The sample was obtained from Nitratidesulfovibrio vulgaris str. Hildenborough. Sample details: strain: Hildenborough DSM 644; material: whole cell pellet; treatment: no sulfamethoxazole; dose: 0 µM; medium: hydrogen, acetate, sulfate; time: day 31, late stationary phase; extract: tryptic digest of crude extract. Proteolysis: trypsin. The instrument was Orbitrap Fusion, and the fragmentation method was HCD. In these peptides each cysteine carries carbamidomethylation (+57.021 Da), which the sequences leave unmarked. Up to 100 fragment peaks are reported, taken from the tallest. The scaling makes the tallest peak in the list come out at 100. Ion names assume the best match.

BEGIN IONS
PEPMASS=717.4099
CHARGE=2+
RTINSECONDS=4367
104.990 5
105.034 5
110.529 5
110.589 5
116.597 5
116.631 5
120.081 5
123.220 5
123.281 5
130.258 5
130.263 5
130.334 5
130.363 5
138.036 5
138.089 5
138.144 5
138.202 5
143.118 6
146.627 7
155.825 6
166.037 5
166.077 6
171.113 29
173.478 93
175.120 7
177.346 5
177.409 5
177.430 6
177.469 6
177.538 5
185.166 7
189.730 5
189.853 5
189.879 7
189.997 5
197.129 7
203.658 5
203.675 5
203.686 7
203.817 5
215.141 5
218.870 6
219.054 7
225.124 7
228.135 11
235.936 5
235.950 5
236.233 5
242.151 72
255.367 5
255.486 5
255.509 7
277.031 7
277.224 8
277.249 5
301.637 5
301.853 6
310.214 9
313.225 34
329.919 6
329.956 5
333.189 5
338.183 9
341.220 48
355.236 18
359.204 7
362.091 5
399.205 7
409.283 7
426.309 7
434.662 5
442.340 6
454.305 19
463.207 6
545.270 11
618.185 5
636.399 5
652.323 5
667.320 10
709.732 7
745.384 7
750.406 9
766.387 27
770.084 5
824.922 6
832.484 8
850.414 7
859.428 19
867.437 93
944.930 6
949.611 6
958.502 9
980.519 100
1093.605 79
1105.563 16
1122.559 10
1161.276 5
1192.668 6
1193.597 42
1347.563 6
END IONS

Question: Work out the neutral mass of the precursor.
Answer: The calculation (m/z − 1.00728) × 2 returns 1432.805 Da.

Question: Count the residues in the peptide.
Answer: Number of residues: 13.

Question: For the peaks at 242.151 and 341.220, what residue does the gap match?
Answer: The gap amounts to 99.069; the matching residue is valine (V) at residue mass 99.068.

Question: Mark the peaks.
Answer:
| m/z | ion |
|---|---|
| 175.120 | y1 +R |
| 338.183 | y2 +Y |
| 667.320 | y5 +NTN |
| 766.387 | y6 +V |
| 867.437 | y7 +T |
| 980.519 | y8 +L |
| 1093.605 | y9 +L |
| 1192.668 | y10 +V |
| 171.113 | b2 +IG |
| 242.151 | b3 +A |
| 341.220 | b4 +V |
| 454.305 | b5 +L |
| 850.414 | y7-NH3 |
| 143.118 | a2 |
| 313.225 | a4 |
| 426.309 | a5 |
| 197.129 | int(LT-H2O) |
| 215.141 | int(LT) |
| 228.135 | int(GAV) |

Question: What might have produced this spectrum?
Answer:
  IGAVLLTVNTNYR | firm

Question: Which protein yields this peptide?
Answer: AMP-binding enzyme family protein (DVU_3065, Q726P1), residues 84 to 96.

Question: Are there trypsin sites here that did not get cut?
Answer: Zero.

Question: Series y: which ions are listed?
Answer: y1, y2, y5, y6, y7, y8, y9 and y10.